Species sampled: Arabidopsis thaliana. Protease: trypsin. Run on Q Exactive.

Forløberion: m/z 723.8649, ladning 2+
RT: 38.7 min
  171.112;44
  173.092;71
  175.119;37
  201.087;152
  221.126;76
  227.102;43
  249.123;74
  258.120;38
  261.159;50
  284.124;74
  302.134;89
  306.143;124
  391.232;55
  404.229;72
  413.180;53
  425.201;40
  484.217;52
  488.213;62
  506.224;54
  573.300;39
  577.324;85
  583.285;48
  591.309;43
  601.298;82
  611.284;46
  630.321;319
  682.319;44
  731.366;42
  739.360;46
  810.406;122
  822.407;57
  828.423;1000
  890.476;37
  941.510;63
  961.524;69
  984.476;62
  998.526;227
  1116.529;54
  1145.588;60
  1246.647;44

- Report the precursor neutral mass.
  It comes to 1445.715 Da, via (m/z − 1.00728) × 2.

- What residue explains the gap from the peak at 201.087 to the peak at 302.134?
  The residue mass of threonine (T) is 101.048, which matches the gap of 101.047.

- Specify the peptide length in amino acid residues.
  A total of 13 residues.

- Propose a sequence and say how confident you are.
  AETFGIPTPEWAK
How sure: firm, 99%

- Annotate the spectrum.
  y3: 404.229
y5: 630.321
y6: 731.366
y7: 828.423
y8: 941.510
y9: 998.526
y10: 1145.588
y10^2: 573.300
y11: 1246.647
b2: 201.087
b3: 302.134
b5: 506.224
y7-H2O: 810.406
b3-H2O: 284.124
b5-H2O: 488.213
b6-H2O: 601.298
a2: 173.092
internal GI: 171.112
internal TF-CO: 221.126
internal PE: 227.102
internal TF: 249.123
internal TFG: 306.143
internal PEW: 413.180
internal PTPE: 425.201
internal PEWA: 484.217
internal PTPEW: 611.284
internal PTPEWA: 682.319

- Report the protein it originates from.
  Ubiquitin-activating enzyme E1 2 (UBA2, P92974), residues 795 to 807; it is shared, with other genes numbering 1.